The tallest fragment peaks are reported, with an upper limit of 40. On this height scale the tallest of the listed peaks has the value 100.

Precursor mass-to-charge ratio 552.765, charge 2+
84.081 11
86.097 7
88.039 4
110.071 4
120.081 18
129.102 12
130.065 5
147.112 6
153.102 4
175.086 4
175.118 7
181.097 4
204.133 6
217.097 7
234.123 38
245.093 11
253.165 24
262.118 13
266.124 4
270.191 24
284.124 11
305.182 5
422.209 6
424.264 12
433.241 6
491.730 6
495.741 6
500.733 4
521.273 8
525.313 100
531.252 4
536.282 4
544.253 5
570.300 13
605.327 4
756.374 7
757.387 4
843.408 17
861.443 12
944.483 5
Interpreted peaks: 147.112: y1+ +K | 204.133: y2+ +G | 305.182: y3+ +T | 433.241: y4+ +Q | 570.300: y5+ +H | 756.374: y6+ +W | 843.408: y7+ +S | 422.209: y7++ | 495.741: y8++ +F | 262.118: b2+ +NF | 129.102: y1-H2O+ | 245.093: b2-NH3+ | 234.123: a2+ | 544.253: parent-NH3++ | 84.081: imm(K-NH3) | 110.071: imm(H) | 120.081: imm(F)
Best candidate: NFSWHQTGK - 0.99
Modified residues: none; Molecular formula: C50H69N15O14; Calculated mass: 1103.5148 Da; Share of listed intensity explained: 41%; Species: Bacillus atrophaeus; Order taken from the database: none

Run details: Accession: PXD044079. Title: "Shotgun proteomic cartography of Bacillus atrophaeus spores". Sample organism: Bacillus atrophaeus ATCC 9372. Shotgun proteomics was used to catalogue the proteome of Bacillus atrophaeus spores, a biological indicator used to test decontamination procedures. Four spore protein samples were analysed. Sample conditions: strain: ATCC 9372; material: spores; extract: SDS-PAGE single band, trypsin digest. Protein digestion was performed with trypsin. Run on Q Exactive HF.